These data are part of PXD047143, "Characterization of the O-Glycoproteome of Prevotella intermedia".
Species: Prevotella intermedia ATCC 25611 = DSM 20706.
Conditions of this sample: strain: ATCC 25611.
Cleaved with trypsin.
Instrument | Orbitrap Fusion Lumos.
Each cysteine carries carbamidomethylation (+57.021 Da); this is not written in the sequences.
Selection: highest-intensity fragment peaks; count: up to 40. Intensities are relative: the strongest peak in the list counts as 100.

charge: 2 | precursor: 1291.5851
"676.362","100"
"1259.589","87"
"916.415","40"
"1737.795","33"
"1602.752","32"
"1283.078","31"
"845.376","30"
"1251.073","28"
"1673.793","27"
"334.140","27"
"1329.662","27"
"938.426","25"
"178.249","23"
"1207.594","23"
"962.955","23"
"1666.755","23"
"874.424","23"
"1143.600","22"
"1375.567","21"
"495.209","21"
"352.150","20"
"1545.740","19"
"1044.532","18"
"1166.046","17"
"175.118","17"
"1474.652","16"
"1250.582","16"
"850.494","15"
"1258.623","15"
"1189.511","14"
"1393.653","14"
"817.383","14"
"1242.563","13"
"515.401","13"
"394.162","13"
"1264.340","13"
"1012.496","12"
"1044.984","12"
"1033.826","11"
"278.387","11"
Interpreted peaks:
y1 +R 175.118
y6 676.362
y8 +M(ox)D 938.426
y11 +VAV 1207.594
y13 +AD 1393.653
y16 +GTD 1666.755
b8 916.415
b11 +GTD 1189.511
b13 +AD 1375.567
b14 +V 1474.652
y8-CH4SO 874.424
y10-CH4SO 1044.532
y11-CH4SO 1143.600
y12-CH4SO 1258.623
y13-CH4SO 1329.662
y15-CH4SO 1545.740
y16-CH4SO 1602.752
precursor-CH4SO^2 1259.589
precursor-NH3^2 1283.078
int(SYE(me)) 394.162
Best candidate: ASYE(me)VNHTGTDADVAVM(ox)DGTELTR
Probability correct: 35%
Runners-up: nothing close